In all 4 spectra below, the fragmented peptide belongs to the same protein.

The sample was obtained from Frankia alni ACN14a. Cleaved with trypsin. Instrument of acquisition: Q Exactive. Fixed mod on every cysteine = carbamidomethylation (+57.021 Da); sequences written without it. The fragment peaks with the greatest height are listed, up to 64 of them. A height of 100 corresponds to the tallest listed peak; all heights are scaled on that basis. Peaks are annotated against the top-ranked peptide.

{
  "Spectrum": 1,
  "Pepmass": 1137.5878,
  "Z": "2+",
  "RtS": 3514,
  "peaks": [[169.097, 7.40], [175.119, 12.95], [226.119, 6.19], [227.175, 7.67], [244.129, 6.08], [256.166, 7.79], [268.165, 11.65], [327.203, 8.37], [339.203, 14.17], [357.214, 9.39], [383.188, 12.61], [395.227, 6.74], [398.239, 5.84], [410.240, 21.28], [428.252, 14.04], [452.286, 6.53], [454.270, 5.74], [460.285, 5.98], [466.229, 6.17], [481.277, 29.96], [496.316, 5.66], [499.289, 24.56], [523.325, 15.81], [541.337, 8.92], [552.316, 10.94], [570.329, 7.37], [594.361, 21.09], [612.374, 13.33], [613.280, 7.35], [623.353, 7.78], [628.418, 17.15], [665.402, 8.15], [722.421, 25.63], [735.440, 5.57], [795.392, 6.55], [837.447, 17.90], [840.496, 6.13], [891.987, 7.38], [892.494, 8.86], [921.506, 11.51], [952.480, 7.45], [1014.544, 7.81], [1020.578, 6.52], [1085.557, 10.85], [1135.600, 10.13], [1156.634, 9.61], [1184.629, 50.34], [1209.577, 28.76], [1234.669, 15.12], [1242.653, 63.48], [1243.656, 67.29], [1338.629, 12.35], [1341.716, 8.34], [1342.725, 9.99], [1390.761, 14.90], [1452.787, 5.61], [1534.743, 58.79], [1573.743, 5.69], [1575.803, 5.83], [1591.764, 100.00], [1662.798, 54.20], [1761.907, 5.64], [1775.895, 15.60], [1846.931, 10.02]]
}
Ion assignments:
175.119	y1 +R
460.285	y4 +ALT
623.353	y5 +Y
722.421	y6 +V
837.447	y7 +D
952.480	y8 +D
1209.577	y11 +GAE
1338.629	y12 +E
1534.743	y14 +PV
1591.764	y15 +G
1662.798	y16 +A
1775.895	y17 +L
1846.931	y18 +A
244.129	b3 +AAT
357.214	b4 +L
428.252	b5 +A
499.289	b6 +A
612.374	b7 +L
1573.743	y15-H2O
226.119	b3-H2O
339.203	b4-H2O
410.240	b5-H2O
481.277	b6-H2O
594.361	b7-H2O
665.402	b8-H2O
256.166	int. LAA
327.203	int. AALA
Ranking:
* AATLAALAGPVEGAEDDVYALTR, probability 0.99

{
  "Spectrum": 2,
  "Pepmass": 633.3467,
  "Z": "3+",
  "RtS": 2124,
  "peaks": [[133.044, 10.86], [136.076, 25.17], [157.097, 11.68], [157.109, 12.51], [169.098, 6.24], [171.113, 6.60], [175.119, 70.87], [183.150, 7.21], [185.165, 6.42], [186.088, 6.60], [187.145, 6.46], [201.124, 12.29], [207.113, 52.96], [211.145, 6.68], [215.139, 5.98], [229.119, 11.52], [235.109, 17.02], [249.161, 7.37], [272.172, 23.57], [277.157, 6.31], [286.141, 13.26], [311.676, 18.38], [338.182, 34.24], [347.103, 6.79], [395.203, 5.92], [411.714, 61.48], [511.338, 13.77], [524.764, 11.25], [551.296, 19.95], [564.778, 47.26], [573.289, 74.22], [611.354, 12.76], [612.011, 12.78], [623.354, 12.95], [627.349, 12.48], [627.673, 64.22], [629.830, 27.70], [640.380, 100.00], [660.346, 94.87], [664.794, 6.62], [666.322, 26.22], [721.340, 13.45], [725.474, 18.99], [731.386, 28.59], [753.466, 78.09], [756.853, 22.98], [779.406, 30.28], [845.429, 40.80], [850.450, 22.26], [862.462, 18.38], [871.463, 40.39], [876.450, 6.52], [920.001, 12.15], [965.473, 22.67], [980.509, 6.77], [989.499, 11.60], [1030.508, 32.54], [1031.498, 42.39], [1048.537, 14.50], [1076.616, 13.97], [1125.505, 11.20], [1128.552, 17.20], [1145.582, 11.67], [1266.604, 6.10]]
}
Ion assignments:
175.119	y1 +R
311.676	y4++ +QYR
411.714	y6++ +AE
1048.537	y8 +PE
524.764	y8++
1145.582	y9 +P
573.289	y9++
629.830	y10++ +L
779.406	y13++ +AVE
871.463	y15++ +AL
511.338	b5
640.380	b6 +E
753.466	b7 +L
1076.616	b10 +PPE
862.462	b15++
157.109	y1-H2O
1030.508	y8-H2O
1031.498	y8-NH3
1128.552	y9-NH3
564.778	y9-NH3++
623.354	b6-NH3
725.474	a7
627.349	parent-H2O+++
627.673	parent-NH3+++
171.113	int. AV
183.150	int. LP-CO
201.124	int. VE-CO
211.145	int. LP
229.119	int. VE
136.076	Y immonium
Ranking:
* RALAVELPPEAEQYRR, probability 0.99

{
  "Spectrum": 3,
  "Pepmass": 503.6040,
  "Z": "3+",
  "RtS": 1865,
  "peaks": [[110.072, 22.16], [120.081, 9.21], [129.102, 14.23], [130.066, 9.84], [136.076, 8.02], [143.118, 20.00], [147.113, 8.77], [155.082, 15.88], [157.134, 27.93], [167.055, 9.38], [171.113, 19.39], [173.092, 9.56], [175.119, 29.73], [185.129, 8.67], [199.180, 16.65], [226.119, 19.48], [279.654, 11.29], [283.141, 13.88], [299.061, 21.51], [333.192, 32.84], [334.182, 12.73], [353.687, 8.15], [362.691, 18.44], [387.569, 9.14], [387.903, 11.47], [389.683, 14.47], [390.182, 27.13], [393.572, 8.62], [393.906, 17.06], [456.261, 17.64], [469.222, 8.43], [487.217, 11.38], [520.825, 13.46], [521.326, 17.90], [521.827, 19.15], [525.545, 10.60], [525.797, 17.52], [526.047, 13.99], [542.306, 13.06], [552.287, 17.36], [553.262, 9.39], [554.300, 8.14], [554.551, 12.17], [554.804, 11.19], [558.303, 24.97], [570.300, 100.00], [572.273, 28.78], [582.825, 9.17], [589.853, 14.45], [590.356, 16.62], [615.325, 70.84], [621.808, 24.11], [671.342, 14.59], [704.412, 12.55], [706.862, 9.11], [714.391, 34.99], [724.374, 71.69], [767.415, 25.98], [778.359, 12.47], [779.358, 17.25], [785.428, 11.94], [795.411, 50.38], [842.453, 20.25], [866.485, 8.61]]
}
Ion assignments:
147.113	y1 +K
333.192	y2 +W
558.303	y4 +PQ
279.654	y4++
615.325	y5 +G
714.391	y6 +V
785.428	y7 +A
842.453	y8 +G
456.261	b4
570.300	b6 +GG
334.182	b7++ +P
724.374	b8 +G
362.691	b8++
795.411	b9 +A
129.102	y1-H2O
552.287	b6-H2O
353.687	b8-H2O++
542.306	a6
767.415	a9
143.118	int. AV-CO
155.082	int. GP
157.134	int. AL-CO
171.113	int. AV
185.129	int. AL
226.119	int. PQ
283.141	int. GPQ
469.222	int. GPQW
Ranking:
* RALDGGPGAVGPQWK, probability 0.99

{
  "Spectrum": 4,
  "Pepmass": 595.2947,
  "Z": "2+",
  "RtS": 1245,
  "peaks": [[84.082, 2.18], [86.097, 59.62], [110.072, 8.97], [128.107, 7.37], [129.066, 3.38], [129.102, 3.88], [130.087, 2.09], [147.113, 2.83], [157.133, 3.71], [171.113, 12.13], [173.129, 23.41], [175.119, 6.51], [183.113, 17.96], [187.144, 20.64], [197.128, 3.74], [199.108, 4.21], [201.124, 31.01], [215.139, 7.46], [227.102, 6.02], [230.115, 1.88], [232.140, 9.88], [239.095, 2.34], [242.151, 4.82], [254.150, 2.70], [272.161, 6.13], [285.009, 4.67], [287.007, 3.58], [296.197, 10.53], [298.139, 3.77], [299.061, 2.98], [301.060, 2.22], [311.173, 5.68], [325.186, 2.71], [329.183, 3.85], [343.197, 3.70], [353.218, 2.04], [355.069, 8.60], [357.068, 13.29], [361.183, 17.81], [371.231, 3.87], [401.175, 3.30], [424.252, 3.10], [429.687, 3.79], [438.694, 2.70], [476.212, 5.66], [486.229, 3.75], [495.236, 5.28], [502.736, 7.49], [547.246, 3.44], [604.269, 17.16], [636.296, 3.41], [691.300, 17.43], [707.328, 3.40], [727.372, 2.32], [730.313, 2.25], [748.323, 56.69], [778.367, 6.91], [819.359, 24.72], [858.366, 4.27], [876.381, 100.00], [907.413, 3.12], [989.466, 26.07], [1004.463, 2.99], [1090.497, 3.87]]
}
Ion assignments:
175.119	y1 +R
232.140	y2 +G
361.183	y3 +E
476.212	y4 +D
547.246	y5 +A
604.269	y6 +G
691.300	y7 +S
748.323	y8 +G
819.359	y9 +A
876.381	y10 +G
438.694	y10++
989.466	y11 +I
495.236	y11++
201.124	b2 +VT
371.231	b4 +IG
730.313	y8-H2O
401.175	y9-H2O++
858.366	y10-H2O
429.687	y10-H2O++
486.229	y11-H2O++
183.113	b2-H2O
296.197	b3-H2O
353.218	b4-H2O
424.252	b5-H2O
173.129	a2
129.066	int. GA
171.113	int. IG
187.144	int. TI-CO
197.128	int. TI-H2O
215.139	int. TI
242.151	int. IGA
254.150	int. TIG-H2O
272.161	int. TIG
343.197	int. TIGA
86.097	L/I immonium
Ranking:
* VTIGAGSGADEGR, probability 0.99

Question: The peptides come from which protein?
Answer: Acyl-CoA dehydrogenase (FRAAL3976, Q0RIP9).

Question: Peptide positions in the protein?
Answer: RALDGGPGAVGPQWK (76-90), AATLAALAGPVEGAEDDVYALTR (370-392), RALAVELPPEAEQYRR (397-412), VTIGAGSGADEGR (626-638).

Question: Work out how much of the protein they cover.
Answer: covered=67; length=764 residues; coverage=9%